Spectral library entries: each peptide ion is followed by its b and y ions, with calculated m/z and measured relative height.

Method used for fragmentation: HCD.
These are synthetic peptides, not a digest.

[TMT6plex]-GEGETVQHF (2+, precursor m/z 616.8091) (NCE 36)
287.192	2	b1
303.145	49	y2
416.234	9	b2
431.204	2	y3
473.256	7	b3
534.270	3	b8++
602.298	45	b4
631.320	1	y5
703.346	100	b5
802.414	64	b6
930.473	69	b7

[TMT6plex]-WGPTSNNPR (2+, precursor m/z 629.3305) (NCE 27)
175.119	20	y1
272.172	44	y2
386.215	5	y3
416.250	100	b1
473.271	38	b2
500.258	5	y4
587.290	10	y5
671.371	12	b4
758.403	7	b5
785.390	33	y7
842.411	78	y8
872.446	13	b6
986.489	44	b7

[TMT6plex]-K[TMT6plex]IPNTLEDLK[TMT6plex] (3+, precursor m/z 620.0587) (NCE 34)
294.218	30	b1++
350.760	86	b2++
376.276	43	y1
399.286	5	b3++
456.308	41	b4++
489.360	71	y2
506.831	68	b5++
563.373	67	b6++
579.832	13	y8++
587.428	23	b1
604.387	52	y3
627.895	55	b7++
685.408	100	b8++
700.512	26	b2
733.429	57	y4
741.950	14	b9++
846.513	22	y5
947.561	12	y6
1061.604	6	y7
1158.657	29	y8
1271.741	3	y9